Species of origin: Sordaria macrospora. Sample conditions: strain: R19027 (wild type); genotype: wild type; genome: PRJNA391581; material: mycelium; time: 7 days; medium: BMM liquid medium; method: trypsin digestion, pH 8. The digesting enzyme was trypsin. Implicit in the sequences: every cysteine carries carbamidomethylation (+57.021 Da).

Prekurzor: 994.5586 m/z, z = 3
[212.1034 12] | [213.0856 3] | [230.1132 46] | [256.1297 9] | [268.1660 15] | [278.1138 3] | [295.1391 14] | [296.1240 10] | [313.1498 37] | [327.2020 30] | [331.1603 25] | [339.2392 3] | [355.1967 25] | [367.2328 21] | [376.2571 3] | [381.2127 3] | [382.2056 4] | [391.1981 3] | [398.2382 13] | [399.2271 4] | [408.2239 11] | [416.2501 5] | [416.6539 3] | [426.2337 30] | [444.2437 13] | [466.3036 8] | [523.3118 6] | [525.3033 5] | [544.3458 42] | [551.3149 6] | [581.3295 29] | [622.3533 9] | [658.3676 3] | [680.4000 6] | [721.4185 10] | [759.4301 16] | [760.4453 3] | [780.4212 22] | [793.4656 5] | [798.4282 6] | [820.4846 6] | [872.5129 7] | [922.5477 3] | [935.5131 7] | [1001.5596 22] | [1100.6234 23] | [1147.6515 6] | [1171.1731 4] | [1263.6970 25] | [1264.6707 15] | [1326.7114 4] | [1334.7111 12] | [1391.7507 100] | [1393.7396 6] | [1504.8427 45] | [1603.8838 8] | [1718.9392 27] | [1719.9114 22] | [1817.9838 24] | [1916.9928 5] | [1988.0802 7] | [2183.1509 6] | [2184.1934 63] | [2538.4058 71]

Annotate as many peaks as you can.
b2-H2O 212.1034; b2-NH3 213.0856; b2 230.1132; internal-PTG 256.1297; internal-PVA 268.1660; b3-H2O 313.1498; b3 331.1603; internal-PTGV 355.1967; internal-VPVA 367.2328; y3 376.2571; internal-GAYV 391.1981; internal-PATK 398.2382; a4 416.2501; b4-H2O 426.2337; b4 444.2437; y5 544.3458; internal-PTGVPV 551.3149; internal-PVAVVD 581.3295; y7 759.4301; b8-H2O 780.4212; y15-H2O++ 793.4656; b8 798.4282; y8 872.5129; y9 1001.5596; y10 1100.6234; b12-NH3 1147.6515; y11 1263.6970; y12 1334.7111; y13 1391.7507; y14 1504.8427; y15 1603.8838; b18 1718.9392; y17 1817.9838; y19 1988.0802; y21 2184.1934; y25 2538.4058

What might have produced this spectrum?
{"QTTLPTGVPVAVVDVLGAYVELSQPATKK": "high, 95%"}

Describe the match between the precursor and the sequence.
Calculated m/z: 994.5568; error: +1.8 ppm.

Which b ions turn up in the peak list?
b2, b3, b4, b8 and b18.

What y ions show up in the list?
y3, y5, y7, y8, y9, y10, y11, y12, y13, y14, y15, y17, y19, y21 and y25.

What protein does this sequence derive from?
Bifunctional cytochrome P450/NADPH--P450 reductase (SMACR_07143, A0A8S8ZDS1), residues 759 to 787.